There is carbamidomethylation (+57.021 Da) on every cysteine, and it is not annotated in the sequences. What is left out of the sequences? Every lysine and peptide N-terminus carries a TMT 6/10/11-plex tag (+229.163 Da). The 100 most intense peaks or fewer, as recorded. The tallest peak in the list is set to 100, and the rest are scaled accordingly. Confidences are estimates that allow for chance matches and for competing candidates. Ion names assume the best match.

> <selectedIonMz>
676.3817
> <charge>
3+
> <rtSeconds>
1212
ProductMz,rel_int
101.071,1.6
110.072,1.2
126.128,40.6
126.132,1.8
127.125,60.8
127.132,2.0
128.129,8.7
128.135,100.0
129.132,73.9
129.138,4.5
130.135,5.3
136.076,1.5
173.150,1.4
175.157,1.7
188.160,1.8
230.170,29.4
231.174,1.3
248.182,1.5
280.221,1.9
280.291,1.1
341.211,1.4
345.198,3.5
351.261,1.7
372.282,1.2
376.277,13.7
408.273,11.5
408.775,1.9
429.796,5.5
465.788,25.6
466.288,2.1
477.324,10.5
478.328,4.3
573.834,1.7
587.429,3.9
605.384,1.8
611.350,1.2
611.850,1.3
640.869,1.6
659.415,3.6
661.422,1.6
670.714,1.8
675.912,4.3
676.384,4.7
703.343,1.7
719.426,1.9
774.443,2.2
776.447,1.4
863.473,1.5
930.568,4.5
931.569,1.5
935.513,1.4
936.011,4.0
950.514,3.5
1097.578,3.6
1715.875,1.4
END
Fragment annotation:
101.071: immonium Q
126.128: tag reporter
126.132: tag reporter
127.125: tag reporter
127.132: tag reporter
128.129: tag reporter
128.135: tag reporter
129.132: tag reporter
129.138: tag reporter
130.135: tag reporter
230.170: cleaved tag
231.174: cleaved tag isotope
376.277: y1
408.273: b3^2+
408.775: b3^2+ isotope
465.788: b4^2+
466.288: b4^2+ isotope
477.324: y2
478.328: y2 isotope
573.834: b6-18^2+
587.429: b1
605.384: y3
611.350: b7^2+
611.850: b7^2+ isotope
670.714: parent-17^3+
676.384: parent^3+
719.426: y4
863.473: y6
930.568: b4
931.569: b4 isotope
950.514: y7
1097.578: y8
Peptide candidates: {"KLDDFSGSNQTK": "99%"}
Modifications: only the fixed ones | Chemical formula: C80[13C]12H150N19[15N]3O28 | Share of listed intensity explained: 90% | Backbone bonds with an ion: 10 of 11 | Organism: Danio rerio

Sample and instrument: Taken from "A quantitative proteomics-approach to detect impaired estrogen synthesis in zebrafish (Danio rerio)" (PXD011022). The sample is from Danio rerio. Sample details: material: testis; time: 21 days exposure. The digest was prepared with trypsin. Note that the instrument was Q Exactive.